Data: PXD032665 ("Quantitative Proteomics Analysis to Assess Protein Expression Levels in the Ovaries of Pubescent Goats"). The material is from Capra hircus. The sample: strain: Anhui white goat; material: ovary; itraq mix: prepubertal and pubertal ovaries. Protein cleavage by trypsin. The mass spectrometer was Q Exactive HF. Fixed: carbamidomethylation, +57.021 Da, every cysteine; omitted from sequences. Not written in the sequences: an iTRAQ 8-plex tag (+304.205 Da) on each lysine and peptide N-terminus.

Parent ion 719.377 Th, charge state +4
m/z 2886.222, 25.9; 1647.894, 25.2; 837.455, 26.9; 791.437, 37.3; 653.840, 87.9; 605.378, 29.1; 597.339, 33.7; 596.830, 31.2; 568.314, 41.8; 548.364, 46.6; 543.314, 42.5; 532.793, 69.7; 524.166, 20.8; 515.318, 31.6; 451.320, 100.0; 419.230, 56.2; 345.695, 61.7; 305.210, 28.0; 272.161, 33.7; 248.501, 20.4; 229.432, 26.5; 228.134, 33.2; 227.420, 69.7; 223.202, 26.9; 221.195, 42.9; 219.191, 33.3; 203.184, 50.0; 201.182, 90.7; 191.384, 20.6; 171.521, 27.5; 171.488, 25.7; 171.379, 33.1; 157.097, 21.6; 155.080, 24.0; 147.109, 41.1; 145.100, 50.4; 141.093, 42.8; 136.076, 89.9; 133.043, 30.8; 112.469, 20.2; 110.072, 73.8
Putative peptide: THFFLNAGNLCNLNYGEGPK
Posterior probability: 0.90
Mods: only the fixed ones; Elemental formula: C115[13C]14H196N34[15N]2O36S; Monoisotopic mass: 2873.4744 Da; Share of listed intensity explained: 53%; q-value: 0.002; Neutral mass: 2873.479 Da; Order not fixed by the main ion series: T1-H2, L5-N6, L10-G18
Fragment matches:
y1 451.320
Imm-Y 136.076
b9 2+ 653.840
Imm-H 110.072
b6 2+ 532.793
b3 2+ 345.695
b4 2+ 419.230
y2 548.364
b2 543.314
b7 2+ 568.314
b2 2+ 272.161
internal LN 228.134
a2 515.318
b8 2+ 596.830
Imm-C(cam) 133.043
cleaved tag 305.210
b4 837.455
internal GP 155.080